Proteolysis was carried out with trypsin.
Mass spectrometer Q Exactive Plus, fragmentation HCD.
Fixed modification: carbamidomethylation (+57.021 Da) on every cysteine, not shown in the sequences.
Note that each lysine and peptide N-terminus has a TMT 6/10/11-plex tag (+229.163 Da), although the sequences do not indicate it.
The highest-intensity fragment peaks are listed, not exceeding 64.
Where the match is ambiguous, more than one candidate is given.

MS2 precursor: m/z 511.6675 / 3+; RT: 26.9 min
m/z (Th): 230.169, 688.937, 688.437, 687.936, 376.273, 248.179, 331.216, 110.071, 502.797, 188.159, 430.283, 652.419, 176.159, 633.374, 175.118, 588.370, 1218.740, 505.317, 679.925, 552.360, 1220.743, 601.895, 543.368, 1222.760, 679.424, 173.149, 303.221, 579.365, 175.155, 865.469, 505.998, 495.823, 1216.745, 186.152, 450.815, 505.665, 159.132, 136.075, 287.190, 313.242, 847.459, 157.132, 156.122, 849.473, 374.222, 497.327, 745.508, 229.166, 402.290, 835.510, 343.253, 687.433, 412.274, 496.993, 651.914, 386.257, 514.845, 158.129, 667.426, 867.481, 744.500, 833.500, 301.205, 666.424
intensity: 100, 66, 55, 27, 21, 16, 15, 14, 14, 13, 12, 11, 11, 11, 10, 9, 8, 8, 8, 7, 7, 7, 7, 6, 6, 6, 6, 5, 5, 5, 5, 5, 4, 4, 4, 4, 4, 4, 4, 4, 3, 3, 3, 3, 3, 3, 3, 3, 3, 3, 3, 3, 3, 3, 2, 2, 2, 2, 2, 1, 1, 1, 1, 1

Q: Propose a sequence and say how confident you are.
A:
* TVLKQEK [99%]

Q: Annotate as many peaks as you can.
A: whole tag (230.169), y1 (376.273), b1 (331.216), b2 (430.283), y3 (633.374), y2 (505.317), y5²⁺ (552.360), y6²⁺ (601.895), b3 (543.368), a1 (303.221), b6²⁺ (579.365), precursor-NH3³⁺ (505.998), y4²⁺ (495.823), b4²⁺ (450.815), precursor-H2O³⁺ (505.665), a2 (402.290), b2-H2O (412.274), b5²⁺ (514.845)

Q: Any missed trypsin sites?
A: 1 missed: after K4.

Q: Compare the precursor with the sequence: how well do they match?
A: Referenced to the computed m/z of 511.6708, the error is -6.5 ppm.

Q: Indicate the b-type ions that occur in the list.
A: b1, b2, b3, b4, b5 and b6.

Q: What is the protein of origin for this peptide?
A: Superkiller complex protein 3 (Skic3, F8VPK0), residues 31 to 37.